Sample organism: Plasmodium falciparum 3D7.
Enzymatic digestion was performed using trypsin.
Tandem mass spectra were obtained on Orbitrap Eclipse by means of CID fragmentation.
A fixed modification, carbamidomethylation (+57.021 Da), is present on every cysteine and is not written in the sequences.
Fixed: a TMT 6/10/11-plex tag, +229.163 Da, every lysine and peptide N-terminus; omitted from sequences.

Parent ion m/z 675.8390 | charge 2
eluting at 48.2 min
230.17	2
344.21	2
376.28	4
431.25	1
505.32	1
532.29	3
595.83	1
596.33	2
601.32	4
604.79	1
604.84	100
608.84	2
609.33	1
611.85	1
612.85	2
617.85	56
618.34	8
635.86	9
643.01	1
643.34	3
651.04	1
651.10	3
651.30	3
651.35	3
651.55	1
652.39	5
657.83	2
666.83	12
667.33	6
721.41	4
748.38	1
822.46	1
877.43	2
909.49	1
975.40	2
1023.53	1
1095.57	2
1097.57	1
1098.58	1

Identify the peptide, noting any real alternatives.
NSTS[Phospho]FEK (confidence 99%)

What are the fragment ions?
376.28: y1
505.32: y2
652.39: y3
344.21: b1
431.25: b2
532.29: b3
975.40: b6
721.41: y4-H3PO4
822.46: y5-H3PO4
909.49: y6-H3PO4
601.32: b4-H3PO4
748.38: b5-H3PO4
877.43: b6-H3PO4
666.83: p-H2O++
667.33: p-NH3++
230.17: cleaved tag

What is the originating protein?
Chromodomain-helicase-DNA-binding protein 1 homolog, putative (PF3D7_1023900, Q8IJG6), residues 398 to 404.

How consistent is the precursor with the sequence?
The m/z calculates to 675.8390, so the error is 0.0 ppm.

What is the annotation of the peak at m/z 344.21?
The peak at m/z 344.21 is the ion b1, which here means the first residue (N), charge 1+.